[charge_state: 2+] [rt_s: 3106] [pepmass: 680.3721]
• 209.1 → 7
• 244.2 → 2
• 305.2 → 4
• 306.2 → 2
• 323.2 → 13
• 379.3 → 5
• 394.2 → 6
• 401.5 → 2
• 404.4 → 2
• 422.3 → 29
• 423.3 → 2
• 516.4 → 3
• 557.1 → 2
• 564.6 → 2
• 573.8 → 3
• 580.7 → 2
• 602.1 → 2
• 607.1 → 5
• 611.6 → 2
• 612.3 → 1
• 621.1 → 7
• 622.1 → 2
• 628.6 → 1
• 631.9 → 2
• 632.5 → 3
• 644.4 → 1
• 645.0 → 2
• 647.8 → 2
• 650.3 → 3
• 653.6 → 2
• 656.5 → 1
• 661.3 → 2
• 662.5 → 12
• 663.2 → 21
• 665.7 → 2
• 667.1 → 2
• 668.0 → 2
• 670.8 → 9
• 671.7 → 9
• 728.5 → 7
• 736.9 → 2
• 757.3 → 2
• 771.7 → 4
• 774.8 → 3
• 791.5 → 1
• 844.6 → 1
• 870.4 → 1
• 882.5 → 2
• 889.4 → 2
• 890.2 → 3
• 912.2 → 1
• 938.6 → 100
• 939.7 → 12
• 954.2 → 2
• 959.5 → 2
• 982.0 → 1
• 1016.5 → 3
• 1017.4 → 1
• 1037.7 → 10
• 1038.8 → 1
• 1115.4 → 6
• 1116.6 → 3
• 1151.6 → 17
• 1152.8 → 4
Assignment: AHNVPLPDDLLR
Conf.: confident
PTMs: none
Molecular formula: C60H98N18O18
Monoisotopic mass: 1358.7306 Da
Precursor mass error: -0.7 ppm
Explained intensity: 63%
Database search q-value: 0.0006
Precursor neutral mass: 1358.730 Da
Marked peaks: 401.5 [y3]; 516.4 [y4]; 728.5 [y6]; 938.6 [y8]; 1037.7 [y9]; 1151.6 [y10]; 645.0 [y11^2]; 209.1 [b2]; 323.2 [b3]; 422.3 [b4]; 632.5 [b6]; 305.2 [b3-H2O]; 394.2 [a4]; 671.7 [precursor-H2O^2]; 423.3 [b4 13C]; 939.7 [y8 13C]; 1038.8 [y9 13C]; 1152.8 [y10 13C]

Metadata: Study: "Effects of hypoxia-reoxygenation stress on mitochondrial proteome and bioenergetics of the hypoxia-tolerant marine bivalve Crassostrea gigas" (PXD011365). In terms of species, the sample is from Magallana gigas. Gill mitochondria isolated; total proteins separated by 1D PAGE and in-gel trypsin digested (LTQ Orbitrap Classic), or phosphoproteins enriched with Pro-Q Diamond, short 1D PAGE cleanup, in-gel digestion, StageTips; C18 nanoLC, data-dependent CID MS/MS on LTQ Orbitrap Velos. Conditions of this sample: material: gill mitochondria. Cleavage enzyme: trypsin. Method used for fragmentation: CID. Fragment masses are of low resolution, good to about 0.5 m/z.